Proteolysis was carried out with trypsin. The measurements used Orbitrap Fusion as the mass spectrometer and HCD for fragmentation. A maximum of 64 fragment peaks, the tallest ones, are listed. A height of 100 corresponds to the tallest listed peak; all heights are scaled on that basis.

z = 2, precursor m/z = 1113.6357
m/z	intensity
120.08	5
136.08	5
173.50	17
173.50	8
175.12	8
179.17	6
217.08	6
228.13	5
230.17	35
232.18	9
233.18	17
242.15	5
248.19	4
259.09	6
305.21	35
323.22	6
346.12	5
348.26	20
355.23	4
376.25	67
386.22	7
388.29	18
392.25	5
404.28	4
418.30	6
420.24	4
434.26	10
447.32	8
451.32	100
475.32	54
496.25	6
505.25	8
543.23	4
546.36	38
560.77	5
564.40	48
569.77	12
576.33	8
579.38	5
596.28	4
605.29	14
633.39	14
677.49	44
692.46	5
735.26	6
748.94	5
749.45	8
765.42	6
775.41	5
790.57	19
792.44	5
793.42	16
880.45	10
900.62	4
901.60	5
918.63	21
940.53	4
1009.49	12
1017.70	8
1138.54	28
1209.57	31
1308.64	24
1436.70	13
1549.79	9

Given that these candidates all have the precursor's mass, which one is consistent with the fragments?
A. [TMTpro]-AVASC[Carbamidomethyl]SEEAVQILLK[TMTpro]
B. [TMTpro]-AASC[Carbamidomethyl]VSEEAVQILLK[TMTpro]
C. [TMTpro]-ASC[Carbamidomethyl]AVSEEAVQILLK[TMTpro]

Answer: A

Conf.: firm, 99%
Marked peaks: 217.08 = int. SE, 228.13 = int. VQ, 242.15 = int. QI, 259.09 = int. EE, 305.21 = intact tag, 346.12 = int. SEE, 348.26 = a1+, 355.23 = int. QIL, 376.25 = b1+, 447.32 = a2+, 451.32 = y1+, 475.32 = b2+, 546.36 = b3+, 564.40 = y2+, 633.39 = b4+, 677.49 = y3+, 765.42 = a5+, 775.41 = b5-H2O+, 790.57 = y4+, 793.42 = b5+, 880.45 = b6+, 901.60 = y5-NH3+, 918.63 = y5+, 1009.49 = b7+, 1017.70 = y6+, 1138.54 = b8+, 1209.57 = b9+, 1308.64 = b10+, 1436.70 = b11+, 1549.79 = b12+